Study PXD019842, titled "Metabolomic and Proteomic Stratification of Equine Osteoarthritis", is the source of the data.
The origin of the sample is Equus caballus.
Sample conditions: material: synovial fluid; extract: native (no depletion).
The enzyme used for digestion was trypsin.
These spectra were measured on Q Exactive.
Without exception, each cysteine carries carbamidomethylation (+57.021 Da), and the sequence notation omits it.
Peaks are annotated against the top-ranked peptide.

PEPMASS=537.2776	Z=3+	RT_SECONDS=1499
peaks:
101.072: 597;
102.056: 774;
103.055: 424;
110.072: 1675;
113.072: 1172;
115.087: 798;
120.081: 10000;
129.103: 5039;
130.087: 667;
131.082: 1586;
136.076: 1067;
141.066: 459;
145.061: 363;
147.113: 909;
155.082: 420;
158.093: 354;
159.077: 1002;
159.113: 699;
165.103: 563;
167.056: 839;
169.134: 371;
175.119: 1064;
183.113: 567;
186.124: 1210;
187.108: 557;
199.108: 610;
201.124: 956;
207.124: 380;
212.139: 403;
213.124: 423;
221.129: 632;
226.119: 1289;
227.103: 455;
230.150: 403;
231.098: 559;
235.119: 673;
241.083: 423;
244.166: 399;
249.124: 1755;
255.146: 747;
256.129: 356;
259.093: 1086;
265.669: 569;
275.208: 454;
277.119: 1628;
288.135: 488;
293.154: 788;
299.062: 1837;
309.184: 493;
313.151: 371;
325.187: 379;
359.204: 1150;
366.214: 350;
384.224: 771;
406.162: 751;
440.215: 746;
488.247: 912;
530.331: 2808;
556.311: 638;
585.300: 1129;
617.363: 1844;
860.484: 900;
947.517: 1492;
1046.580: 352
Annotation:
* 147.113 = y1
* 275.208 = y2
* 530.331 = y5
* 265.669 = y5++
* 617.363 = y6
* 309.184 = y6++
* 860.484 = y9
* 947.517 = y10
* 1046.580 = y11
* 159.077 = b2
* 129.103 = y1-H2O
* 130.087 = y1-NH3
* 141.066 = b2-H2O
* 288.135 = b3-H2O
* 131.082 = a2
* 256.129 = int. PGT
* 384.224 = int. PGTK
* 406.162 = int. FEE
* 102.056 = imm E
* 120.081 = imm F
Putative peptide: GTFEEVSGSVSPGTKK
Probability: 99%
Mods: none
Formula: C69H112N18O26
Matched intensity: 48%
Bond coverage: 8 of 15
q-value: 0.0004